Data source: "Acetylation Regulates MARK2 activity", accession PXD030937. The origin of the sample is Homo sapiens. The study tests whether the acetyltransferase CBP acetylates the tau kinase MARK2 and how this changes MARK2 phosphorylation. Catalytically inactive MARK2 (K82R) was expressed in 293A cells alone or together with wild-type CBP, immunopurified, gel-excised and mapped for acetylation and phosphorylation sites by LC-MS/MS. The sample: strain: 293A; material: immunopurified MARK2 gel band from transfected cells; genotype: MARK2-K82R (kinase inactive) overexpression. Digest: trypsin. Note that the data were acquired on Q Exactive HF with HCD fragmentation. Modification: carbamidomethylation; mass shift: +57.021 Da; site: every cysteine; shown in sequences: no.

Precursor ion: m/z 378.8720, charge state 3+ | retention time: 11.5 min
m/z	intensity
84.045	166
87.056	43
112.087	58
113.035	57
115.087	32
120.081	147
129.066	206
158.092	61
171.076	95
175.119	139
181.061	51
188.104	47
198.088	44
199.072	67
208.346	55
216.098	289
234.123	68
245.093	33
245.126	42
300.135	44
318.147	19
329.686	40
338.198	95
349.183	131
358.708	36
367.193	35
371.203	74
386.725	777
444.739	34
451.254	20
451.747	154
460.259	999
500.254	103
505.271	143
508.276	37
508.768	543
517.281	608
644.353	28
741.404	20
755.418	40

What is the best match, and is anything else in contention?
TNFPR(me)GVSSR
Confidence: 0.90

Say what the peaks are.
87.056 (Imm-N) | 112.087 (Imm-R-NH3) | 120.081 (Imm-F) | 158.092 (y_1-NH3) | 175.119 (y_1) | 188.104 (a_2) | 198.088 (b_2-H2O) | 199.072 (b_2-NH3) | 216.098 (b_2) | 245.126 (y_2-NH3) | 329.686 (y_6-NH3²⁺) | 338.198 (y_6²⁺) | 349.183 (y_3) | 386.725 (y_7²⁺) | 451.254 (y_8-H2O²⁺) | 451.747 (y_8-NH3²⁺) | 460.259 (y_8²⁺) | 505.271 (y_5) | 508.276 (y_9-H2O²⁺) | 508.768 (y_9-NH3²⁺) | 517.281 (y_9²⁺) | 755.418 (y_7-NH3)

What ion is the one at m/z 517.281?
The m/z 517.281 peak is y_9²⁺, meaning the last 9 residues (NFPRGVSSR), charge 2+.

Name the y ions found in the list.
y1, y3, y5, y6, y7, y8 and y9.

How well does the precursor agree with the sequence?
The m/z should be 378.8720 in theory, so the error is 0.0 ppm.

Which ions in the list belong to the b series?
b2.